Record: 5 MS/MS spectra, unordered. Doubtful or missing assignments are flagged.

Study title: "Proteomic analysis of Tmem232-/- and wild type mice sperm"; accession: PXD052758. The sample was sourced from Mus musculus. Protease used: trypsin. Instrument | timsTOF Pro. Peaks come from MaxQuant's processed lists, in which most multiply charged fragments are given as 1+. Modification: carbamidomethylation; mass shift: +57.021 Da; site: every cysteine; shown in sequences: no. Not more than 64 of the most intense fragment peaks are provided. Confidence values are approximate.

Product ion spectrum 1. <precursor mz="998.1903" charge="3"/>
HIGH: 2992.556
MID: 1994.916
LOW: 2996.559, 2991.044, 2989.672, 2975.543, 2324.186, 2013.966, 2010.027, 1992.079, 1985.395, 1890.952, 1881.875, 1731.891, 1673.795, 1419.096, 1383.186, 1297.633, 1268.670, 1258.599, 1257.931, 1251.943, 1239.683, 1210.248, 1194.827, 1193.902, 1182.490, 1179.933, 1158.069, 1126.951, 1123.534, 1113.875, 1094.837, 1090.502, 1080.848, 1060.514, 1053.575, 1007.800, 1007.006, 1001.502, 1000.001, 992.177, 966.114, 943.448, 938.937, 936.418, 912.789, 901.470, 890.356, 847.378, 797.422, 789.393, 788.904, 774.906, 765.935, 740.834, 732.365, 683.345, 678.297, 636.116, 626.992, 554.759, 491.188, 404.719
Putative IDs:
- KVADALAN[Deamidated]AAGHLDDLPGALSALSDLHAHK	low
Peak annotations: 732.365: b15++ | 788.904: b16++ | 789.393: y7-H2O | 901.470: b19++ | 992.177: p-H2O+++ | 1001.502: b21++ | 1383.186: y28++ | 2010.027: y19 | 2324.186: y23 | 2992.556: p

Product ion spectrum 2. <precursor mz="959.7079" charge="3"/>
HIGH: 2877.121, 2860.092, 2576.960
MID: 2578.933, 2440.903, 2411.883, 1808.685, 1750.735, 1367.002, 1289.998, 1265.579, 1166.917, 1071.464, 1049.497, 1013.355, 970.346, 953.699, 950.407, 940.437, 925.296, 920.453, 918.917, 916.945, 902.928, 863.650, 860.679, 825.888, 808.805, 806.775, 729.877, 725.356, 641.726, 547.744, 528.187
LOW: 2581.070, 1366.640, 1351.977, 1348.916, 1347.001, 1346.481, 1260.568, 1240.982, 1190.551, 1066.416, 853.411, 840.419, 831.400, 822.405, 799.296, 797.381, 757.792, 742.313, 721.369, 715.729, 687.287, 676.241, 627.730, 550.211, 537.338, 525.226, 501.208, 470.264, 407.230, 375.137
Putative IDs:
- GKDPCEEECPGSSMGYMSQSAQYEK plus a sodium ion in place of a proton (+21.982 Da), site not determined	low
Peak annotations: 676.241: b12-NH3++ | 687.287: b6 | 725.356: y6 | 853.411: y7 | 940.437: y8 | 953.699: p-H2O+++ | 1071.464: y9 | 1346.481: y23++ | 1750.735: y16 | 2576.960: y22 | 2877.121: p

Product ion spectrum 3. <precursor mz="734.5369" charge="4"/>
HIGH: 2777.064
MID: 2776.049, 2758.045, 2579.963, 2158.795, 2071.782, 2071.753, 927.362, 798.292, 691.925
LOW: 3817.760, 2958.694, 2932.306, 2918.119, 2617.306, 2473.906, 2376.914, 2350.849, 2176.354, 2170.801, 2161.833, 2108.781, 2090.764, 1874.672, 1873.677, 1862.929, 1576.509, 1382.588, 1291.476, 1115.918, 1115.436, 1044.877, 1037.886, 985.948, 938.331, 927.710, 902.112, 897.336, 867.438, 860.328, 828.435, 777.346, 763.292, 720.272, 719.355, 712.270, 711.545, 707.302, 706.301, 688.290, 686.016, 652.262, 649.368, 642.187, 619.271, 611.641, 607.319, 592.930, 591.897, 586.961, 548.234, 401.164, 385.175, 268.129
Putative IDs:
- ASPTSDFASPTYDLISSGCCQDETCK with a calcium ion in place of two protons (+37.947 Da); the site is not settled	low
Peak annotations: 401.164: int PTSD | 548.234: int PTSDF | 619.271: int PTSDFA | 688.290: b7-H2O | 706.301: b7 | 777.346: b8 | 798.292: y13++ | 1115.436: y19++ | 1873.677: y15 | 1874.672: y15 isotope | 2071.782: y17 | 2158.795: y18 | 2376.914: y20 | 2473.906: y21-H2O | 2777.064: y24

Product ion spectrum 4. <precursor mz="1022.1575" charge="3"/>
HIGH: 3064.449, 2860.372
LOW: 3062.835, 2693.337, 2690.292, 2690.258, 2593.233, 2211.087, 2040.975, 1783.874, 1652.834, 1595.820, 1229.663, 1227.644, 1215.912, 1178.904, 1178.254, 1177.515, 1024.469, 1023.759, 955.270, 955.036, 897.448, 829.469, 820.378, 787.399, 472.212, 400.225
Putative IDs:
- GFP[Oxidation]GPP[Oxidation]GPDGLP[Oxidation]GSMGPP[Oxidation]GTPSVDHGFLVTR	very low
Peak annotations: 472.212: b5 | 829.469: y7 | 1024.469: b11 | 1227.644: y11 | 1595.820: y15 | 1652.834: y16 | 1783.874: y17 | 2040.975: y20 | 2211.087: y22 | 2593.233: y26 | 2690.258: b28 | 2690.292: y27 | 2860.372: y29 | 3064.449: p

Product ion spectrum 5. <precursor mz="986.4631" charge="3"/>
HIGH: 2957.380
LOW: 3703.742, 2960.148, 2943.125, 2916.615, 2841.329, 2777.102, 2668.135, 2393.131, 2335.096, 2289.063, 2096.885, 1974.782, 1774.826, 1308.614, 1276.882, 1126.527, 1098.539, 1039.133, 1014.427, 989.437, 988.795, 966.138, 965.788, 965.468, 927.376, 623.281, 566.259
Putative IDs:
- GPEGPQGPP[Oxidation]GHVGPP[Oxidation]GP[Oxidation]DECEILDIIM[Oxidation]K	very low
- GPEGPQGPP[Oxidation]GHVGP[Oxidation]P[Oxidation]GPDECEILDIIM[Oxidation]K	very low
- GPEGPQGPP[Oxidation]GHVGP[Oxidation]P[Oxidation]GP[Oxidation]DECEILDIIMK	very low
The site of the modification is ambiguous.
Peak annotations (first sequence): 566.259: b6 | 623.281: b7 | 1098.539: a12 | 1126.527: b12 | 1774.826: y15 | 2096.885: b21 | 2335.096: y21 | 2957.380: p